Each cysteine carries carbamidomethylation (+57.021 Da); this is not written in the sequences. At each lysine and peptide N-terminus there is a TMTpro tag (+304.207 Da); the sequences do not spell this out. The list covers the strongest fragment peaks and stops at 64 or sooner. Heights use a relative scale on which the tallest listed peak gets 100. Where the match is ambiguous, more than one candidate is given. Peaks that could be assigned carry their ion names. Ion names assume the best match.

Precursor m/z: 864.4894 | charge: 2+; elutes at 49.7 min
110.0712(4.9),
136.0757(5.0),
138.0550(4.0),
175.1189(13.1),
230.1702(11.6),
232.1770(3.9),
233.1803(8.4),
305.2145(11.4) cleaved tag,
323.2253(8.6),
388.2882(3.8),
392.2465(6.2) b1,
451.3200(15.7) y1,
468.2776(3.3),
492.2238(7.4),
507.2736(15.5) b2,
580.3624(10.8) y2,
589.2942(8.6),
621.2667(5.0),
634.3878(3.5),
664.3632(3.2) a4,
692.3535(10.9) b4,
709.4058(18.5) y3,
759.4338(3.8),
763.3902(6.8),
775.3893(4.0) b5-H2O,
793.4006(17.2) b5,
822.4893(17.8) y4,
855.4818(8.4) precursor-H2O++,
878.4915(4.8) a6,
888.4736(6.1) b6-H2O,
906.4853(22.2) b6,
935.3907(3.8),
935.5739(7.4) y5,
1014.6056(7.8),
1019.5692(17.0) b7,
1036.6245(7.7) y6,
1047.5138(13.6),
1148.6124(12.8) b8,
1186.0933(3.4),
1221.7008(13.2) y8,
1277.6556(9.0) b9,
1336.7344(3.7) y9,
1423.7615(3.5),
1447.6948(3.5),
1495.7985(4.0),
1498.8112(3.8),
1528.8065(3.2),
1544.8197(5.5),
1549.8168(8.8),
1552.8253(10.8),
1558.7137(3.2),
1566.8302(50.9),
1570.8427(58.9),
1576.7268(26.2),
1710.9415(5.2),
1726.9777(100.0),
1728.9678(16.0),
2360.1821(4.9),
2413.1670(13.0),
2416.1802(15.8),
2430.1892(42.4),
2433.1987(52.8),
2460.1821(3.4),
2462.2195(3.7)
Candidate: SN[Deamidated]GQTIIEEK (confident, 99%)
Mods: deamidation on N2
Formula: C62[13C]14H128N14[15N]4O26
Theoretical neutral mass: 1726.9598 Da
Precursor error: +2.6 ppm
Cleavages seen: 8 of 9
Neutral mass: 1726.964 Da
Order not fixed by the main ion series: G3-Q4

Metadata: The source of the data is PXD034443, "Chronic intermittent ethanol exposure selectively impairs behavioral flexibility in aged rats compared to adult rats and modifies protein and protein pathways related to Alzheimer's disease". Source organism: Rattus norvegicus. The sample: material: hippocampus; time: aged (70 weeks old at start); tmt mix: ethanol gavage and water gavage rats; fraction: 15. The enzyme used for digestion was trypsin. Acquisition instrument: Q Exactive HF.